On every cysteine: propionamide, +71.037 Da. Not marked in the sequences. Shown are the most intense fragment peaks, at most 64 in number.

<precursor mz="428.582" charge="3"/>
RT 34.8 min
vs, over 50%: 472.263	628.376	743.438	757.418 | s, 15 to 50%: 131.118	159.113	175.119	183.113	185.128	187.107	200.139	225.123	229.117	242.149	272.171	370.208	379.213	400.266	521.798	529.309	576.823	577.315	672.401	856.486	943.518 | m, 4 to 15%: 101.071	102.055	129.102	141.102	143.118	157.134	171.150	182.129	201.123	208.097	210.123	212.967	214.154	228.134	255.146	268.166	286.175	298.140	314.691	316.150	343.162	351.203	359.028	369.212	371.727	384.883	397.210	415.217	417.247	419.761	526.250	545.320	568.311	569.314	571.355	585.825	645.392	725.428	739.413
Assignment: IQVSVEVEKPR
Match confidence: 99%
Modifications: none
Elemental formula: C56H98N16O18
Explained intensity: 66%
Bond coverage: 10 of 10
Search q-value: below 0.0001
Protein: Ketohexokinase (Fructokinase) (KHK, Q0II75)
Observed mass: 1282.724 Da
Fragment assignments: Imm-Q 101.071 | Imm-E 102.055 | internal VS-CO 159.113 | y1 175.119 | internal VS 187.107 | internal QV-CO 200.139 | internal VE-CO 201.123 | a2 214.154 | b2-NH3 225.123 | internal QV 228.134 | internal VE 229.117 | b2 242.149 | y2-NH3 255.146 | internal VSV-H2O 268.166 | y2 272.171 | internal VSV 286.175 | internal SVE-H2O 298.140 | y5^2 314.691 | internal SVE 316.150 | y6-H2O^2 370.208 | y6^2 379.213 | y3 400.266 | internal VSVE 415.217 | y8^2 472.263 | y9^2 521.798 | y4 529.309 | y10-H2O^2 576.823 | y10-NH3^2 577.315 | y10^2 585.825 | y5 628.376 | y6-H2O 739.413 | y6 757.418 | y7 856.486 | y8 943.518

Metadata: The sample analysed here came from Bos taurus. Sample details: strain: German Holstein; material: kidney cortex and medulla; medium: total mixed ration, 15% crude protein. Proteolysis was carried out with trypsin. The experiment used Q Exactive HF as its mass spectrometer.